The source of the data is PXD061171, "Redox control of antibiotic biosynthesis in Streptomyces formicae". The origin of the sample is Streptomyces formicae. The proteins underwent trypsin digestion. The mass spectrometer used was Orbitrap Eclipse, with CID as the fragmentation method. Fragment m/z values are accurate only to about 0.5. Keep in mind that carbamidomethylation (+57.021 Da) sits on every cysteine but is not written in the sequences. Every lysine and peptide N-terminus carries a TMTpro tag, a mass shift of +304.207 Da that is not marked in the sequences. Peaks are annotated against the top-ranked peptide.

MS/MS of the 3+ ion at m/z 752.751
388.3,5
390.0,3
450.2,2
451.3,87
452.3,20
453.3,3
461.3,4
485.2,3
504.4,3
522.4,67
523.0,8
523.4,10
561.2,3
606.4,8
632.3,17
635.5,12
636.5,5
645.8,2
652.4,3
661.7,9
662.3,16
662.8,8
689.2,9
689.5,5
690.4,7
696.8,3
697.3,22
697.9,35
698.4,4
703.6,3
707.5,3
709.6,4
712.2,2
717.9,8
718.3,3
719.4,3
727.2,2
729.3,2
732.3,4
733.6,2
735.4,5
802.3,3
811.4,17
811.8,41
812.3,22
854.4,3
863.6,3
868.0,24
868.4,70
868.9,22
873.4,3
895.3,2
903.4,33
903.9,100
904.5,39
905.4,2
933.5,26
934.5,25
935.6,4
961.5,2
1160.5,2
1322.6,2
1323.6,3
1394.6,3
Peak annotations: 451.3 = y1; 452.3 = y1 isotope; 522.4 = y2; 561.2 = b3; 635.5 = y3; 636.5 = y3 isotope; 661.7 = b8++; 697.3 = b9++; 729.3 = b4-H2O; 811.8 = b11++; 863.6 = y5; 868.4 = b12++; 903.9 = b13++; 933.5 = b5; 1322.6 = b8; 1323.6 = y9
Ranked matches: {"AGQWWPEYALDLAK": "99%"}
PTMs: only the fixed ones
Formula: C95[13C]14H160N20[15N]4O27
Bonds covered: 7 of 13
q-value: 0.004
Residues the ladder does not order: A1-Q3, P6-Y8, L10-D11